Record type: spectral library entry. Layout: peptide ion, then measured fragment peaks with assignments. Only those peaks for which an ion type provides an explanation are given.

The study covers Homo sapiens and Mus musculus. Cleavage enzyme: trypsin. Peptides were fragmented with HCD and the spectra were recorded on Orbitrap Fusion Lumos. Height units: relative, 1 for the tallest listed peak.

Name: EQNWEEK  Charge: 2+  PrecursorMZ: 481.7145
    147.113(0.34) [y1]
    159.092(0.18) [imm(W)]
    240.098(0.58) [b2-H2O]
    241.082(0.08) [b2-NH3]
    258.109(0.08) [b2]
    258.145(0.41) [y2-H2O]
    273.135(0.07) [NW-CO internal]
    276.156(0.42) [y2]
    301.130(0.11) [NW internal]
    316.129(0.05) [WE internal]
    344.650(0.03) [y5-NH3(2+)]
    354.141(0.33) [b3-H2O]
    387.187(0.60) [y3-H2O]
    405.198(0.45) [y3]
    430.172(0.08) [NWE internal]
    445.172(0.03) [WEE internal]
    473.200(0.04) [precursor-NH3(2+)]
    540.220(0.10) [b4-H2O]
    573.267(0.04) [y4-H2O]
    574.251(0.05) [y4-NH3]
    591.277(0.54) [y4]
    687.309(0.03) [y5-H2O]
    688.293(0.23) [y5-NH3]
    705.320(1.00) [y5]
    816.350(0.18) [y6-NH3]
    833.375(0.04) [y6]
Chance of being right: 0.99

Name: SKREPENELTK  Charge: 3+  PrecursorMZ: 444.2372
    147.113(1.00) [y1]
    248.160(0.67) [y2]
    361.243(0.38) [y3]
    364.189(0.46) [b6(2+)]
    372.234(0.33) [b3]
    412.698(0.53) [b7-NH3(2+)]
    485.732(0.89) [b8(2+)]
    501.276(0.80) [b4]
    604.327(0.75) [y5]
    727.369(0.38) [b6]
Chance of being right: 0.99

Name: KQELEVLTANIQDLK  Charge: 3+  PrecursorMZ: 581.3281
    145.097(0.06) [TA-CO internal]
    147.112(0.09) [y1]
    173.092(0.05) [TA internal]
    197.128(0.06) [LT-H2O internal]
    215.139(0.06) [LT internal]
    257.161(0.03) [b2]
    260.197(0.16) [y2]
    287.134(0.03) [TAN internal]
    357.177(0.05) [IQD internal]
    375.224(0.10) [y3]
    386.203(0.04) [b3]
    400.219(0.04) [LTAN internal]
    451.750(0.04) [y8(2+)]
    462.263(0.11) [b8-H2O(2+)]
    471.269(0.10) [b8(2+)]
    485.272(0.07) [y4-H2O]
    486.257(0.06) [y4-NH3]
    497.781(0.04) [b9-H2O(2+)]
    499.287(0.09) [b4]
    503.282(0.22) [y4]
    508.296(0.03) [y9(2+)]
    554.804(0.04) [b10-H2O(2+)]
    575.324(0.10) [precursor-H2O(3+)]
    610.320(0.04) [b5-H2O]
    616.366(0.19) [y5]
    628.330(0.46) [b5]
    699.404(0.05) [a6]
    709.388(0.07) [b6-H2O]
    710.376(0.04) [b6-NH3]
    713.382(0.08) [y6-NH3]
    727.398(1.00) [b6]
    730.409(0.51) [y6]
    784.420(0.08) [y7-NH3]
    801.446(0.47) [y7]
    812.489(0.03) [a7]
    822.476(0.03) [b7-H2O]
    840.481(0.31) [b7]
    885.469(0.10) [y8-NH3]
    902.494(0.76) [y8]
    923.520(0.11) [b8-H2O]
    941.529(0.08) [b8]
    997.566(0.06) [y9-H2O]
    1012.568(0.03) [b9]
    1015.576(0.12) [y9]
    1126.613(0.06) [b10]
Chance of being right: 0.99

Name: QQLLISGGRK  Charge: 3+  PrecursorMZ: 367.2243
    147.113(0.32) [y1]
    239.114(0.10) [b2-H2O]
    240.098(0.20) [b2-NH3]
    252.648(0.16) [y5(2+)]
    257.124(0.08) [b2]
    309.190(0.11) [y6(2+)]
    352.198(0.20) [b3-H2O]
    353.182(0.19) [b3-NH3]
    370.208(0.10) [b3]
    417.257(0.33) [y4]
    465.282(0.33) [b4-H2O]
    487.262(0.06) [y5-NH3]
    504.289(1.00) [y5]
    617.373(0.26) [y6]
Chance of being right: 0.99